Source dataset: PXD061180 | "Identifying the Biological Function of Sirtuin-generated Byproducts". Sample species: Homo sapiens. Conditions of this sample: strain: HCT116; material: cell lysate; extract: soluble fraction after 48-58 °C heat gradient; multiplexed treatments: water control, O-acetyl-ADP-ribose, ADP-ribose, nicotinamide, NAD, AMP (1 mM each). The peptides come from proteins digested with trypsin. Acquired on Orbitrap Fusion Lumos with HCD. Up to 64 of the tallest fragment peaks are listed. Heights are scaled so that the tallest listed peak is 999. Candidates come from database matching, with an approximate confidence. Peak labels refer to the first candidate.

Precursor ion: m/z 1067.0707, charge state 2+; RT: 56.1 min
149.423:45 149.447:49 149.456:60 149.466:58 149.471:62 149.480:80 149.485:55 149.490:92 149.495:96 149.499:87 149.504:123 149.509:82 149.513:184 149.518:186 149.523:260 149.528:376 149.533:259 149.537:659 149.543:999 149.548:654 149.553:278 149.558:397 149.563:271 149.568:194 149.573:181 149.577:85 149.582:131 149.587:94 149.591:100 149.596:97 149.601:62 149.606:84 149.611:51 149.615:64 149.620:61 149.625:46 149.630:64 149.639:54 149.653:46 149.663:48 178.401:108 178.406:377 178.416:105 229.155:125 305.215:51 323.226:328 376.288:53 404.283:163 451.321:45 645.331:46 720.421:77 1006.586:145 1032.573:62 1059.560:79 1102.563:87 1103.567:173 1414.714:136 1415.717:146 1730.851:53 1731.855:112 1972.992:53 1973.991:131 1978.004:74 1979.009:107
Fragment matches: 645.33 (y6); 1102.56 (y10); 404.28 (b1); 720.42 (b4); 376.29 (a1); 305.22 (whole tag)
Possible peptides:
1. [TMTpro]-VTTNPVDLWSAPSSQAR (prob. 90%)
Modified residues: a TMTpro tag on the N-terminus; Chemical formula: C87[13C]7H150N24[15N]2O30; Calculated mass: 2132.1187 Da; Error: +3.8 ppm; Protein match: NPC intracellular cholesterol transporter 1 (NPC1, O15118); Position in protein: 373-389; Order not fixed by the main ion series: T2-N4, P5-D7, L8-A11, P12-R17